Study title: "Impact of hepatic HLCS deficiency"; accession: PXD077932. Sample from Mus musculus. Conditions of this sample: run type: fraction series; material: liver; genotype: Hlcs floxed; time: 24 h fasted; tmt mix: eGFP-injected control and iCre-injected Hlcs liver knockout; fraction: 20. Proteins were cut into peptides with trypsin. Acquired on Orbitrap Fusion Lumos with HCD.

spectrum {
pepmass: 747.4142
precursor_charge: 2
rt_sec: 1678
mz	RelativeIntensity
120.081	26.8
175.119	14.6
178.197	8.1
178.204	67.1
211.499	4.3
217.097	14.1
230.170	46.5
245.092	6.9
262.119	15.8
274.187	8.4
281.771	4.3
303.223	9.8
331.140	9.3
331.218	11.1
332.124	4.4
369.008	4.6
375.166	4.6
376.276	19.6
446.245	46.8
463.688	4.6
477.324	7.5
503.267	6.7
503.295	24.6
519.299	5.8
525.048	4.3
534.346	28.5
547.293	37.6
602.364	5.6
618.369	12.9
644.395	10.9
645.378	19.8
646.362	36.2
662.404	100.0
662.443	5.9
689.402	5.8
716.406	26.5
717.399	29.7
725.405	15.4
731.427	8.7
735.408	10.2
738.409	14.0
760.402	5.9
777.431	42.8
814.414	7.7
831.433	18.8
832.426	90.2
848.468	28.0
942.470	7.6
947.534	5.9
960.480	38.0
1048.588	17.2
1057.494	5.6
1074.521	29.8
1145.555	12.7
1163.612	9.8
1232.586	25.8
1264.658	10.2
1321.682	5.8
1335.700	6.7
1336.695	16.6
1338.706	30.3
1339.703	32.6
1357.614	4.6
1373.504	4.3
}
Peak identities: 376.28 [y1], 477.32 [y2], 534.35 [y3], 662.40 [y4], 777.43 [y5], 848.47 [y6], 947.53 [y7], 1048.59 [y8], 1163.61 [y9], 331.22 [b1], 446.25 [b2], 547.29 [b3], 646.36 [b4], 717.40 [b5], 832.43 [b6], 960.48 [b7], 644.40 [y4-H2O], 645.38 [y4-NH3], 760.40 [y5-NH3], 814.41 [b6-H2O], 942.47 [b7-H2O], 303.22 [a1], 519.30 [a3], 618.37 [a4], 689.40 [a5], 738.41 [precursor-H2O^2], 230.17 [whole tag]
Top candidate: [TMT6plex]-TDTVAN[Deamidated]QGTK[TMT6plex] (prob. 0.99)
Mods: a TMT 6/10/11-plex tag on the N-terminus, deamidation on N6 and a TMT 6/10/11-plex tag on K10 | Elemental formula: C57[13C]8H110N14[15N]2O23 | Precursor error: -0.0 ppm | Intensity explained: 58% | From protein: Ribosome-binding protein 1 (Rrbp1, Q99PL5) | Species: Mus musculus | Measured neutral mass: 1492.814 Da | Stretches of unproven order: none